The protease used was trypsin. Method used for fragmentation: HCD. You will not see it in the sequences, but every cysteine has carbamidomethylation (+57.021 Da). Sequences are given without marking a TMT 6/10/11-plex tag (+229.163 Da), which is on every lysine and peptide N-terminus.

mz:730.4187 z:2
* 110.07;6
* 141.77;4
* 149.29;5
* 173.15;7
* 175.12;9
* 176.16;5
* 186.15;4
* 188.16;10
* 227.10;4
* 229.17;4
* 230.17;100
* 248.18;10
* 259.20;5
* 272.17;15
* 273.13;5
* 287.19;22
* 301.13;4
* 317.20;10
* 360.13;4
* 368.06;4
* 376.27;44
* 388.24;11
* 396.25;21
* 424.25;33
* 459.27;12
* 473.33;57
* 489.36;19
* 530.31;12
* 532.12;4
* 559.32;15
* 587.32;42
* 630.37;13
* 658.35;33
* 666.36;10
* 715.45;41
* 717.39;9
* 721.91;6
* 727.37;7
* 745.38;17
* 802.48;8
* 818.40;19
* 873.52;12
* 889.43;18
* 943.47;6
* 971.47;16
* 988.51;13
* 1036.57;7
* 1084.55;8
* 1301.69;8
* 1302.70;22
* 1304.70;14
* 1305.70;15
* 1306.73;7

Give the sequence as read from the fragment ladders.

The neutral mass of the precursor (m/z 730.4187, 2+) is 1458.823 Da.

y series read C-terminus first; origin at water plus a proton (19.018):
y1 376.27: +357.25 = K(+229.16)
y2 489.36: +113.09 = L/I
y4 715.45: +226.09 = tentatively E + P, order unknown
y5 802.48: +87.03 = S
y6 873.52: +71.04 = A
y7 1036.57: +163.05 = Y
Intact peptide (MH+) less the final y ion: 423.26 = tentatively G + H, or P + P, after taking off the terminal +229.16, order unknown

b series, read from the N-terminus, beginning at a proton (1.007):
b1 287.19: +286.18 = G with the terminal +229.16
b2 424.25: +137.06 = H
b3 587.32: +163.07 = Y
b4 658.35: +71.03 = A
b5 745.38: +87.03 = S
b7 971.47: +226.09 = tentatively E + P, order unknown
b8 1084.55: +113.08 = L/I
Subtract the last b ion from the whole peptide (MH+, less water): 357.27 = K(+229.16)

Result: GHYAS[226.09 Da]LK, incomplete where a mass is shown. Each L may be isoleucine.

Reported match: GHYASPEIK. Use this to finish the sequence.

PE weighs 226.095, for the gap of 226.09.
The whole peptide comes to 1458.824 Da, against 1458.823 measured.

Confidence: near certain
Assigned peaks: 230.17 [whole tag], 376.27 [y1], 587.32 [b3], 715.45 [y4], 424.25 [b2], 658.35 [b4], 287.19 [b1], 396.25 [a2], 489.36 [y2], 745.38 [b5], 971.47 [b7], 559.32 [a3], 873.52 [y6], 717.39 [a5], 1084.55 [b8], 802.48 [y5], 727.37 [b5-H2O], 1036.57 [y7], 110.07 [imm H], 943.47 [a7], 721.91 [precursor-NH3^2], 259.20 [a1], 273.13 [internal HY-CO], 227.10 [internal PE], 301.13 [internal HY]